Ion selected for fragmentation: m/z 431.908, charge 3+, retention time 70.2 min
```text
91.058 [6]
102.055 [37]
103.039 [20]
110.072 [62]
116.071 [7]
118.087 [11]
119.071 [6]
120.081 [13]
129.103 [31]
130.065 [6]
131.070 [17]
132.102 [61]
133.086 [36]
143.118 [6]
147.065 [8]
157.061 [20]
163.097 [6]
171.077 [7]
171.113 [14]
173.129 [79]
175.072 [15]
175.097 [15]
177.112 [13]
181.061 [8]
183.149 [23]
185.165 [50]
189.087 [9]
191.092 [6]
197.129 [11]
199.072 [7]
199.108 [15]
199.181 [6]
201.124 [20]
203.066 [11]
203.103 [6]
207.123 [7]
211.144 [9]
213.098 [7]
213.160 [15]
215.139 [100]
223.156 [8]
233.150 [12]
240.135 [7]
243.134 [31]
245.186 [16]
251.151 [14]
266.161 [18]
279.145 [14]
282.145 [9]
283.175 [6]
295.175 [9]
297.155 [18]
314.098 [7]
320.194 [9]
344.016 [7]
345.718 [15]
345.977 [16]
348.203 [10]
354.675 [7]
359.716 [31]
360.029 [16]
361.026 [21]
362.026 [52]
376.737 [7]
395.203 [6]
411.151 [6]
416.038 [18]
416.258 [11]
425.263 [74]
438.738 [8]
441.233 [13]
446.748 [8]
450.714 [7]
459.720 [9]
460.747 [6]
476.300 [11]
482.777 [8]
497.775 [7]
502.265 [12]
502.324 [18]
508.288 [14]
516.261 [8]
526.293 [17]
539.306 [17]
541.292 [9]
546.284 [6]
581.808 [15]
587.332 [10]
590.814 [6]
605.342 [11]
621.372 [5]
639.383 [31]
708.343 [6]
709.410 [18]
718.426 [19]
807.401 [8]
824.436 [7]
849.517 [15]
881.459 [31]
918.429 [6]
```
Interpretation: LESDPLHKELL
Estimated probability: 0.99
Modified residues: none | Calculated monoisotopic mass: 1292.6976 Da | Protein: 2',5'-phosphodiesterase 12 (PDE12, Q6L8Q7) | Protein positions: 405-415 | Taxon: Homo sapiens | Precursor neutral mass: 1292.702 Da
Identified fragments:
102.055	E immonium
110.072	H immonium
132.102	y1
215.139	a2
243.134	b2
245.186	y2
320.194	y5^2+
348.203	internal PLH
376.737	y6^2+
395.203	internal HKE
416.258	y7-H2O^2+
425.263	y7^2+
460.747	b8^2+
476.300	internal PLHK
482.777	y8^2+
502.324	y4
508.288	internal LHKE
516.261	b9-H2O^2+
526.293	y9^2+
581.808	b10^2+
590.814	y10^2+
605.342	internal PLHKE
621.372	y5-H2O
639.383	y5
718.426	internal PLHKEL
849.517	y7

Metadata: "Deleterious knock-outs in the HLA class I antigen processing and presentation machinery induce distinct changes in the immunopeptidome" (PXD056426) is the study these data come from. Sample from Homo sapiens. HLA-I complexes immunoprecipitated with cross-linked W6/32 antibody from 10^8 cells, C18 desalting, iRT spike-in; Easy-nLC 1200 with 450 mm C18 column, 120 min gradient, Q Exactive HF-X, DDA Top20 and DIA. The peptides under study were measured in the absence of a protease digestion step. Fragmentation: HCD.